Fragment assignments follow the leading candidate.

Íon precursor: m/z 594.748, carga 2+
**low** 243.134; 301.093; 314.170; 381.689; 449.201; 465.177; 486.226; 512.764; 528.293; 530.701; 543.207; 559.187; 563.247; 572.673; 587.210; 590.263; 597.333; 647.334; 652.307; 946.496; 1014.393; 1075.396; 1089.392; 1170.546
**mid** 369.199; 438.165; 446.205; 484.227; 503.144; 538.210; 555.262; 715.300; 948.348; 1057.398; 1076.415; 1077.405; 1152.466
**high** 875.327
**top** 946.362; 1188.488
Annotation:
369.199  y(3) +GHR
484.227  y(4) +D
555.262  y(5) +A
715.300  y(6) +C[+57.0215]
875.327  y(7) +C[+57.0215]
438.165  y(7)++
946.362  y(8) +A
1075.396  y(9) +E
538.210  y(9)++
243.134  b(2) +LE
314.170  b(3) +A
1014.393  b(9)
465.177  y(8)-NH3++
1057.398  y(9)-H2O
1188.488  precursor
Proposed peptide: LEAC[+57.0215]C[+57.0215]ADGHR (0.99)
PTMs: carbamidomethylation on C4 and carbamidomethylation on C5; Chemical formula: C45H73N17O17S2; Share of listed intensity explained: 73%; Cleavages seen: 8 of 9; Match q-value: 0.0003; Cleavage: one end was not made by the enzyme; Order taken from the database: G8-H9

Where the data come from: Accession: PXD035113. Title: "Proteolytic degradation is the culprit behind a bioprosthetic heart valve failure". The specimen is from Homo sapiens. enzyme=trypsin. Spectra were acquired on maXis.